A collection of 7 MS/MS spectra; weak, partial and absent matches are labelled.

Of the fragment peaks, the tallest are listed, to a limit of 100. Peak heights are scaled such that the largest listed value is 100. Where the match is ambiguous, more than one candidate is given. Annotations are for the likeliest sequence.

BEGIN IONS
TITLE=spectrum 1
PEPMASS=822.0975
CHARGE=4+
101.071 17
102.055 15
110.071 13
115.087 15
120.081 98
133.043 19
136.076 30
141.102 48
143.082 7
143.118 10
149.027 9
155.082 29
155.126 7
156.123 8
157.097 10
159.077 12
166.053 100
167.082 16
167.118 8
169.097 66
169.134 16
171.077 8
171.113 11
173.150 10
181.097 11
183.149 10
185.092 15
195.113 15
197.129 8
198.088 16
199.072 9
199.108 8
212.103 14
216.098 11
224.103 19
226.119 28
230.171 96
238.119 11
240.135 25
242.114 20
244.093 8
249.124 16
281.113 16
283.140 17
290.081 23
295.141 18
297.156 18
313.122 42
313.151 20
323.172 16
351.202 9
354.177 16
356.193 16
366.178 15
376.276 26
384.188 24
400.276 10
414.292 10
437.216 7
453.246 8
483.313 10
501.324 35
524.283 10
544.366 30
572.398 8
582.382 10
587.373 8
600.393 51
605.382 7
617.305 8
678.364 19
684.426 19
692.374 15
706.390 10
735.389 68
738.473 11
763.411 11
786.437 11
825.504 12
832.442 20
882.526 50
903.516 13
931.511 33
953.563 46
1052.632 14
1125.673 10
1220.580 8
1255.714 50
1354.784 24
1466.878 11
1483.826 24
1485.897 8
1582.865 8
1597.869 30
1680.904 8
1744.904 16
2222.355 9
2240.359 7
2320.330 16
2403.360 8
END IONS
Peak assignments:
mz,ion
166.053,y1 +M(ox)
313.122,y2 +F
1255.714,b7
1354.784,b8 +V
1483.826,b9 +E
1597.869,b10 +N
1744.904,b11 +M(ox)
249.124,y2-CH4SO
1680.904,b11-CH4SO
101.071,immonium Q
102.055,immonium E
120.081,immonium F
136.076,immonium Y
230.171,intact tag
Interpretation: (tmt)-SYSSLMK(tmt)VENM(ox)SSNQDGNDS(ph)DEFM(ox) [0.35]; else (tmt)-SYSSLMK(tmt)VENM(ox)SS(ph)NQDGNDSDEFM(ox) [0.25]; else (tmt)-SYSSLMK(tmt)VENM(ox)S(ph)SNQDGNDSDEFM(ox) [0.25]
The doubt is over which residue is modified.

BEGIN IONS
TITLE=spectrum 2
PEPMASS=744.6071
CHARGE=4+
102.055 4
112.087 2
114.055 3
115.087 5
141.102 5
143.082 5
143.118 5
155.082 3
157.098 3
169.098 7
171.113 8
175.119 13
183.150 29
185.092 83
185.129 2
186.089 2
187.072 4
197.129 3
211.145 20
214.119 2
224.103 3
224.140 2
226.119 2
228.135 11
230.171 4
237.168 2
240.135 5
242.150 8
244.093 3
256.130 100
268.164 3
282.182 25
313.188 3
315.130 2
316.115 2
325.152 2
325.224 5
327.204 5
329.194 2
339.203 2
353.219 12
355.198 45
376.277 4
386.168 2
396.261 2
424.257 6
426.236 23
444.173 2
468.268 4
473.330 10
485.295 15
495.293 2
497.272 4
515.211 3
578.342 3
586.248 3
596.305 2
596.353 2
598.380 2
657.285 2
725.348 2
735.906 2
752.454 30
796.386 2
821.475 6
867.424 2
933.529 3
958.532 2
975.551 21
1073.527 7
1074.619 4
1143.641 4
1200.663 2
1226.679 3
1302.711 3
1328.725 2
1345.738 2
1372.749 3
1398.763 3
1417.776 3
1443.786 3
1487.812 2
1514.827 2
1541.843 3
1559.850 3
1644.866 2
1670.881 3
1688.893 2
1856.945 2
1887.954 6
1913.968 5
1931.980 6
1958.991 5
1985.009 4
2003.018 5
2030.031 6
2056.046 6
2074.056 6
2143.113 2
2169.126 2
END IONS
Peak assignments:
mz,ion
175.119,y1 +R
485.295,y4 +PGR
598.380,y5 +L
752.454,y7 +PG
1073.527,y10 +PGS(ph)
114.055,b1 +(ac)-A
185.092,b2 +A
256.130,b3 +A
355.198,b4 +V
426.236,b5 +A
497.272,b6 +A
468.268,y4-NH3
821.475,y8-H3PO4
975.551,y10-H3PO4
1074.619,y11-H3PO4
1958.991,b23-H3PO4
157.098,a2
228.135,a3
327.204,a4
115.087,int AA-CO
141.102,int AP-CO
143.082,int AA
143.118,int AV-CO
155.082,int PG
169.098,int AP
171.113,int AV
183.150,int PL-CO
185.129,int LA
186.089,int AGG
187.072,int GE
197.129,int VP
211.145,int PL
214.119,int AAA
240.135,int AAP
242.150,int AAV
244.093,int GGE
268.164,int PGL
282.182,int APL
313.188,int AAVA
315.130,int AGGE
316.115,int GEE
339.203,int VAAP
353.219,int AAPL
578.342,int PGLPGR
102.055,immonium E
112.087,immonium R-NH3
Interpretation: (ac)-AAAVAAPLAAGGEEAAATTS(ph)VPGS(ph)PGLPGRR [0.65]; else (ac)-AAAVAAPLAAGGEEAAATT(ph)SVPGS(ph)PGLPGRR [0.15]; else (ac)-AAAVAAPLAAGGEEAAAT(ph)TSVPGS(ph)PGLPGRR [0.10]
The doubt is over which residue is modified.

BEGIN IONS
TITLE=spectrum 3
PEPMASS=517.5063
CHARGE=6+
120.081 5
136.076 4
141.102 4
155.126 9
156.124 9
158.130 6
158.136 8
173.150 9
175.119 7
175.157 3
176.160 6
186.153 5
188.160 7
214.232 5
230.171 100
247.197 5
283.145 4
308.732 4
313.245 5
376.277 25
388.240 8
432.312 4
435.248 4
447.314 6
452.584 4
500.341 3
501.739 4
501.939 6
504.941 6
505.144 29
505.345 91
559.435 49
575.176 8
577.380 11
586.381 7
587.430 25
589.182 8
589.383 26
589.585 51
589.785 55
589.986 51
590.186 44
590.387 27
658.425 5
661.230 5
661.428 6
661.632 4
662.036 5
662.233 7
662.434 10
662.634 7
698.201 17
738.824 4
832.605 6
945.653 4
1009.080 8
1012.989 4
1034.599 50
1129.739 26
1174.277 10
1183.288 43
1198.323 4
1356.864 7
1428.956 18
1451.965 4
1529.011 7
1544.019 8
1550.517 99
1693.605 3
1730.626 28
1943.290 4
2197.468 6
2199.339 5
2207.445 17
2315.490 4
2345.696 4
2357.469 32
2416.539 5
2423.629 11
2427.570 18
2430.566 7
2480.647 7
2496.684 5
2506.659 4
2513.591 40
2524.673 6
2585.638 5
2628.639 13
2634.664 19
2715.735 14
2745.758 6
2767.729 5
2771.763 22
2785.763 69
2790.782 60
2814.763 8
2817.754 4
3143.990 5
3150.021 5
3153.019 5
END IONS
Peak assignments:
mz,ion
376.277,y1 +K(tmt)
832.605,y3 +VK(tmt)
1129.739,y6 +PAE
1544.019,y8 +GK(tmt)
2315.490,y13
2416.539,y14 +T
2513.591,y15 +P
587.430,b1 +(tmt)-K(tmt)
559.435,a1
1550.517,p^2
230.171,intact tag
Interpretation: (tmt)-K(tmt)PTAIK(tmt)TEGK(tmt)PAEVK(tmt)K(tmt) [0.90]
Bonds covered: 7 of 15
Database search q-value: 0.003
Order not fixed by the main ion series: A4-E8, G9-K10, P11-E13, V14-K15

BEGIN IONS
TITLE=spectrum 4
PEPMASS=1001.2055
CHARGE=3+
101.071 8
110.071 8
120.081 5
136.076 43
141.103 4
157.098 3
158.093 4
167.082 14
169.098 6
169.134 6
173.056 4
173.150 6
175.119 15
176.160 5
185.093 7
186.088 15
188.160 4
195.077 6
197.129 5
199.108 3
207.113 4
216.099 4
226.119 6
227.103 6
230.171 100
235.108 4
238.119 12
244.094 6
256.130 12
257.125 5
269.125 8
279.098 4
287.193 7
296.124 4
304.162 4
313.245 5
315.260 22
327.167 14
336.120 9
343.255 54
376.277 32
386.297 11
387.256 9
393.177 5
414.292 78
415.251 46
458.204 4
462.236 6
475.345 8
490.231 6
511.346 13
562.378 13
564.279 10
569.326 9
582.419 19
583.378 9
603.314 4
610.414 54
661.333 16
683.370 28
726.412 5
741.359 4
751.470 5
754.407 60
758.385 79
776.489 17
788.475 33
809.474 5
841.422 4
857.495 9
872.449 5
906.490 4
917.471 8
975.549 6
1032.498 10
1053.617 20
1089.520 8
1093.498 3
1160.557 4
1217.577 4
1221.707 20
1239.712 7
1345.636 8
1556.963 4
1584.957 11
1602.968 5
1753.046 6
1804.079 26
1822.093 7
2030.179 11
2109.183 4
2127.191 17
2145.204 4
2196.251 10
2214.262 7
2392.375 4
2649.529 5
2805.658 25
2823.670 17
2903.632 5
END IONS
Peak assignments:
mz,ion
376.277,y1 +K(tmt)
475.345,y2 +V
562.378,y3 +S
788.475,y5 +PE
343.255,b1 +(tmt)-L
414.292,b2 +A
511.346,b3 +P
610.414,b4 +V
857.495,y6-H3PO4
1053.617,y8-H3PO4
1221.707,y10-H3PO4
1804.079,y13-H3PO4
2030.179,y15-H3PO4
776.489,b6-H3PO4
1584.957,b11-H3PO4
1753.046,b13-H3PO4
315.260,a1
386.297,a2
582.419,a4
583.378,int PQK(tmt)
751.470,int PQK(tmt)PA
809.474,int PEPQK(tmt)
101.071,immonium Q
230.171,intact tag
Interpretation: (tmt)-LAPVPS(ph)PEPQK(tmt)PAPVS(ph)PESVK(tmt) [0.99]
Bonds covered: 8 of 20
Order not fixed by the main ion series: P5-S16, P17-E18

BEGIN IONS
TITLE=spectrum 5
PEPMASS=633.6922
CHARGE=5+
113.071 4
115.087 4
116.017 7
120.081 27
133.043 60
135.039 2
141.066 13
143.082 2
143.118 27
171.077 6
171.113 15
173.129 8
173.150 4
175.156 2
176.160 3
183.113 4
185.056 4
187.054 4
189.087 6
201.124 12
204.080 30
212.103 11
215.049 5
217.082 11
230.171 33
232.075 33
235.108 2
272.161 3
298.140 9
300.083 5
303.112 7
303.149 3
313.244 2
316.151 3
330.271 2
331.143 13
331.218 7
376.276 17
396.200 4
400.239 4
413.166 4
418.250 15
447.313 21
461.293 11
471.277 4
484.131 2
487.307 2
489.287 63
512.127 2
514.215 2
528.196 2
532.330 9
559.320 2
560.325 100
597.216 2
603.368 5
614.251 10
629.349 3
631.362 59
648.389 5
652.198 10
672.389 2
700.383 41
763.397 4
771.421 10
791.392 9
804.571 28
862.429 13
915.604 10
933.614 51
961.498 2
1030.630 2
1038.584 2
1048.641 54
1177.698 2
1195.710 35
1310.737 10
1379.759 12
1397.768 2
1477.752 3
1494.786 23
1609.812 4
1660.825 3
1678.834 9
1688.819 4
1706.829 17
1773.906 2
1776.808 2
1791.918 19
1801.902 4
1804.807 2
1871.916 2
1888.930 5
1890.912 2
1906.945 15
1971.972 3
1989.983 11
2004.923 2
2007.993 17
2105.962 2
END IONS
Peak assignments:
mz,ion
376.276,y1 +K(tmt)
447.313,y2 +A
804.571,y3 +K(tmt)
933.614,y4 +E
1048.641,y5 +D
1195.710,y6 +F
1310.737,y7 +D
331.218,b1 +(tmt)-T
418.250,b2 +S
489.287,b3 +A
560.325,b4 +A
631.362,b5 +A
791.392,b6 +C(cam)
862.429,b7 +A
961.498,b8 +V
915.604,y4-H2O
1030.630,y5-H2O
1177.698,y6-H2O
1379.759,y8-H3PO4
1494.786,y9-H3PO4
1609.812,y10-H3PO4
1776.808,y11-H3PO4
2004.923,y13-H3PO4
2105.962,y14-H3PO4
400.239,b2-H2O
471.277,b3-H2O
461.293,a3
532.330,a4
603.368,a5
763.397,a6
115.087,int AA-CO
143.082,int AA
143.118,int AV-CO
171.113,int AV
173.129,int VT-CO
183.113,int VT-H2O
189.087,int TD-CO
201.124,int VT
204.080,int AC(cam)-CO
217.082,int TD
232.075,int AC(cam)
272.161,int AVT
298.140,int VTD-H2O
303.112,int AAC(cam)
316.151,int VTD
331.143,int C(cam)AV
487.307,int EK(tmt)
120.081,immonium F
133.043,immonium C(cam)
230.171,intact tag
Interpretation: (tmt)-TSAAAC(cam)AVTDLS(ph)DDS(ph)DFDEK(tmt)AK(tmt) [0.65]; else (tmt)-TSAAAC(cam)AVT(ph)DLSDDS(ph)DFDEK(tmt)AK(tmt) [0.30]
The doubt is over which residue is modified.

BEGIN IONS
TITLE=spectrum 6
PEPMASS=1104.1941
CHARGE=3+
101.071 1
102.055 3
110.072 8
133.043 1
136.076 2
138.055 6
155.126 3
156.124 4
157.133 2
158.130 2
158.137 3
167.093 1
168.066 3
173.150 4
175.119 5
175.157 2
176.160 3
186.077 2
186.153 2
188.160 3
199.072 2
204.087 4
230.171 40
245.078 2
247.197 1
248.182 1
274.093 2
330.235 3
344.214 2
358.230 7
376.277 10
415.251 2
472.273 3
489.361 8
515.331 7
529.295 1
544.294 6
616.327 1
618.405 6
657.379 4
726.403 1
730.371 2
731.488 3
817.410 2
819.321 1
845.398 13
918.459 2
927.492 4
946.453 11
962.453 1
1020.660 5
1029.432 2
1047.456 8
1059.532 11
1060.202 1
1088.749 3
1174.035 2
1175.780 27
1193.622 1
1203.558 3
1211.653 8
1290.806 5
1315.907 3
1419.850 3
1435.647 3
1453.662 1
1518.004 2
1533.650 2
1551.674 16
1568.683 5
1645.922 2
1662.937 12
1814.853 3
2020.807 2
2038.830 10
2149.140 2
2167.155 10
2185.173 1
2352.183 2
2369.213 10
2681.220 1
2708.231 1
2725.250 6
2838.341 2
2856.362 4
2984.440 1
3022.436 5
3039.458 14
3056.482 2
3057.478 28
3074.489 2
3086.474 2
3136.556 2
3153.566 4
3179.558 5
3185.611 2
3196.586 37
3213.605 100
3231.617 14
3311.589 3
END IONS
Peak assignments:
mz,ion
376.277,y1 +K(tmt)
489.361,y2 +L
618.405,y3 +E
731.488,y4 +I
1088.749,y5 +K(tmt)
1175.780,y6 +S
1290.806,y7 +D
1419.850,y8 +E
1662.937,y10 +NE
358.230,b1 +(tmt)-Q
472.273,b2 +N
529.295,b3 +G
616.327,b4 +S
730.371,b5 +N
845.398,b6 +D
1047.456,b8 +SD
1203.558,b9 +R
1645.922,y10-NH3
1435.647,b11-H3PO4
330.235,a1
101.071,immonium Q
102.055,immonium E
136.076,immonium Y
230.171,intact tag
Interpretation: (tmt)-QNGSNDSDRYS(ph)DNEEDSK(tmt)IELK(tmt) [0.90]; else (tmt)-QNGSNDSDRY(ph)SDNEEDSK(tmt)IELK(tmt) [0.10]
The doubt is over which residue is modified.
Bonds covered: 17 of 21
Order not fixed by the main ion series: S7-D8, Y10-D12, N13-E14

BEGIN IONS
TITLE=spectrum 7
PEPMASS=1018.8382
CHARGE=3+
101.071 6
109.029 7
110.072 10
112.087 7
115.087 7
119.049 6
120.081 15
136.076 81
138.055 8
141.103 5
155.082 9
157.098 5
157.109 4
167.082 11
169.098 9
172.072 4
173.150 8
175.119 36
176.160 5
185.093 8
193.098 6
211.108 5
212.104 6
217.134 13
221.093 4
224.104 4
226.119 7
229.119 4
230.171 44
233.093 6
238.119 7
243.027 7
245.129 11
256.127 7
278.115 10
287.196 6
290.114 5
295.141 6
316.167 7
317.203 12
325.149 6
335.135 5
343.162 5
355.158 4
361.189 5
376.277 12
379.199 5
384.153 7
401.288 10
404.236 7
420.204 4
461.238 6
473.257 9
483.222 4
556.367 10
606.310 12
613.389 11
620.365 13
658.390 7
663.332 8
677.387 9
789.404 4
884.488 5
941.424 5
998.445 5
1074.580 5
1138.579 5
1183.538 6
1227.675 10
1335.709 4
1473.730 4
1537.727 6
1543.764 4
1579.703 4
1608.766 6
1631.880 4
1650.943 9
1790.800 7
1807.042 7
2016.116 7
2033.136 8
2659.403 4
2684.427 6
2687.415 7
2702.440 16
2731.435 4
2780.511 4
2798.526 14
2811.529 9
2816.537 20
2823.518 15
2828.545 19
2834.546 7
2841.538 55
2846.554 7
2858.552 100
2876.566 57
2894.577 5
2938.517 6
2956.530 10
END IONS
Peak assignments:
mz,ion
175.119,y1 +R
401.288,y3 +LL
658.390,y5 +QE
884.488,y7 +PE
1227.675,y10 +PFV
1650.943,y14
1807.042,y15 +R
2033.136,y17 +PE
317.203,b1 +(tmt)-S
404.236,b2 +S
157.109,y1-H2O
2016.116,y17-NH3
473.257,b3-H3PO4
101.071,immonium Q
112.087,immonium R-NH3
120.081,immonium F
230.171,intact tag
Interpretation: (tmt)-SSS(ph)LGNS(ph)PERGPLRPFVPEQELLR [0.85]; else another sequence or form [0.15]
Bonds covered: 10 of 23
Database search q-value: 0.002
Order not fixed by the main ion series: S3-S7, P8-E9, G11-R14, P15-V17, P18-E19, Q20-E21

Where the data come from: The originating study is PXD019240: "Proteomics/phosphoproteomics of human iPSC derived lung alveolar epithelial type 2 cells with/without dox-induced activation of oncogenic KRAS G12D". Source organism: Homo sapiens. The peptides come from proteins digested with trypsin. Analysis was carried out on Q Exactive HF-X. Processing: isotope clusters collapsed and converted to charge 1; other peaks left as measured.